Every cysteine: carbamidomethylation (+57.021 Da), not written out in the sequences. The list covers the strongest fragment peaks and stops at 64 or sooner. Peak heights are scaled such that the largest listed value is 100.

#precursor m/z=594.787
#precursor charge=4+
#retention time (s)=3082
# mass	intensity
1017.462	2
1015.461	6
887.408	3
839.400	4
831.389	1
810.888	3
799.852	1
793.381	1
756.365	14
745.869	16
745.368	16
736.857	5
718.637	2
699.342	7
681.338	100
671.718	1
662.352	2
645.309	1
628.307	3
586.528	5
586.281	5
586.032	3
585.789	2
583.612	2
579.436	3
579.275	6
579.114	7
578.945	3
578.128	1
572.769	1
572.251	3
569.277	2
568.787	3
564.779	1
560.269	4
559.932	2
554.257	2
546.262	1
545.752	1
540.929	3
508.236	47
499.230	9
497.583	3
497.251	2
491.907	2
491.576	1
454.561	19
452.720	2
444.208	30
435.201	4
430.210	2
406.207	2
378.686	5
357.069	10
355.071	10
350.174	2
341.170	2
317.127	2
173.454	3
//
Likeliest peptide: DRTAPSAGMQPQPSLCSSAMRK - strong
Modified residues: only the fixed ones; Matched intensity: 78%; Cleavages seen: 7 of 21; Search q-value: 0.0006; Protein: calcium/calmodulin-dependent protein kinase (Camk2g, A0A2I3BQP6); Species: Mus musculus; Order not shown by the fragments: D1-S6, P11-Q12, P13-L15, C16-K22
Assignments:
m/z 839.400: y7
m/z 568.787: y10 2+
m/z 681.338: y12 2+
m/z 454.561: y12 3+
m/z 745.368: y13 2+
m/z 497.251: y13 3+
m/z 810.888: y14 2+
m/z 540.929: y14 3+
m/z 559.932: y15 3+
m/z 583.612: y16 3+
m/z 628.307: b6
m/z 699.342: b7
m/z 350.174: b7 2+
m/z 756.365: b8
m/z 378.686: b8 2+
m/z 887.408: b9
m/z 444.208: b9 2+
m/z 1015.461: b10
m/z 508.236: b10 2+
m/z 560.269: y10-NH3 2+
m/z 736.857: y13-NH3 2+
m/z 341.170: b7-H2O 2+
m/z 435.201: b9-H2O 2+
m/z 499.230: b10-H2O 2+
m/z 317.127: internal GMQ
m/z 572.251: internal PSAGMQ
m/z 497.583: y13 3+ isotope
m/z 745.869: y13 2+ isotope

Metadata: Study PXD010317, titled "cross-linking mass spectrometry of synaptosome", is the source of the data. Taxonomy: Mus musculus. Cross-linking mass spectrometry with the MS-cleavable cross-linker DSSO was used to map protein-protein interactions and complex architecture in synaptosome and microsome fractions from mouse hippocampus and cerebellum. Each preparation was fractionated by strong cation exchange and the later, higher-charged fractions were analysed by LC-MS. Sample conditions: run type: fraction series; strain: C57BL/6; material: cerebellum; extract: synaptosome fraction; treatment: DSSO cross-linking; fraction: SCX fraction 17. Peptides were produced with trypsin as the protease. The mass spectrometer used was LTQ Orbitrap Elite, with CID as the fragmentation method.